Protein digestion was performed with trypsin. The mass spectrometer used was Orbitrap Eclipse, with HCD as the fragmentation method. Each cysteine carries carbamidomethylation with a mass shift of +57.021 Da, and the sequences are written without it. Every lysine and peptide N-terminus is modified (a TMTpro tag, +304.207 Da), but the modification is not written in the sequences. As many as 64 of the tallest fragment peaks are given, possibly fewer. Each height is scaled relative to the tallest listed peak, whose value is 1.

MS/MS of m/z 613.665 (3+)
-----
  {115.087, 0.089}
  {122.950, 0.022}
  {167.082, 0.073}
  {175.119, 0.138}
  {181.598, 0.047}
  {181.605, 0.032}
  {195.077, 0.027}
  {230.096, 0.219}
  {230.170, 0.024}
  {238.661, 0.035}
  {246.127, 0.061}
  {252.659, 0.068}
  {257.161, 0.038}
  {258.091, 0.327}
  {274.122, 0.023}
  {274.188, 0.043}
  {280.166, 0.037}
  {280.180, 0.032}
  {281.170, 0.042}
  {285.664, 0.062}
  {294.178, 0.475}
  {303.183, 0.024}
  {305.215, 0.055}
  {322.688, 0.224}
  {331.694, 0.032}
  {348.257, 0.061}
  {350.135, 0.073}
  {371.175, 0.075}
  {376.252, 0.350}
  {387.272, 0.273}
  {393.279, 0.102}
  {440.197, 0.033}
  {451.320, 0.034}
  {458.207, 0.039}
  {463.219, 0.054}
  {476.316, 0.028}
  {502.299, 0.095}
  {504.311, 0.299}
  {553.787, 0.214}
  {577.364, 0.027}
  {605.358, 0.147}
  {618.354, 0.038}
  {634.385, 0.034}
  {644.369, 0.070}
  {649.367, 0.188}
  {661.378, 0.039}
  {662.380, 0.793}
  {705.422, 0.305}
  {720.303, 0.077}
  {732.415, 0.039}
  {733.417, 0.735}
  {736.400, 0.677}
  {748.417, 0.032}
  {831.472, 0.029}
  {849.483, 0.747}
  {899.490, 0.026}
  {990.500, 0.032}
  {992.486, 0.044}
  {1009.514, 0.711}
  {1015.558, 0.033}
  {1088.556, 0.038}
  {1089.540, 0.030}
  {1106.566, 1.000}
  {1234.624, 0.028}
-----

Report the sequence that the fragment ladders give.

The precursor ion (m/z 613.665, charge 3+) has a neutral mass of 1837.973 Da.

Stepping through the y ions from the C-terminus, beginning from water plus a proton (19.018):
y1 175.119: +156.101 = R
y2 274.188: +99.069 = V
y3 387.272: +113.084 = L/I
y4 502.299: +115.027 = D
y5 649.367: +147.068 = F
y6 736.400: +87.033 = S
y7 849.483: +113.083 = L/I
y8 1009.514: +160.031 = C(+57.02)
y9 1106.566: +97.052 = P
y ion 1234.624: +128.058 = perhaps Q, or A + G (order unknown)
Subtract the last y ion from the whole peptide (MH+): 604.36 = residues not identified by this step

Reading the b ions from the N-terminus, with a proton (1.007) as the start:
b1 376.252: +375.245 = A with the terminal +304.21
b2 504.311: +128.059 = Q
b3 605.358: +101.047 = T
b4 662.380: +57.022 = G
b5 733.417: +71.037 = A
b7 990.500: +257.083 = perhaps C(+57.02) + P, or E + Q (order unknown)

Result: AQTGAPCLSFDIVR, 1837.968 Da (calculated). The ladders do not distinguish L from I.

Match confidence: 0.99
Annotation:
mz,ion
175.119,y1
274.188,y2
387.272,y3
502.299,y4
649.367,y5
736.400,y6
849.483,y7
1009.514,y8
1106.566,y9
553.787,y9++
1234.624,y11
376.252,b1
504.311,b2
605.358,b3
662.380,b4
733.417,b5
990.500,b7
257.161,y2-NH3
831.472,y7-H2O
992.486,y8-NH3
1088.556,y9-H2O
1089.540,y9-NH3
644.369,b4-H2O
348.257,a1
476.316,a2
577.364,a3
634.385,a4
705.422,a5
230.096,internal-PC-CO
246.127,internal-CL-CO
258.091,internal-PC
274.122,internal-CL
350.135,internal-SFD
371.175,internal-PCL
458.207,internal-PCLS
463.219,internal-LSFD
720.303,internal-PCLSFD
305.215,cleaved tag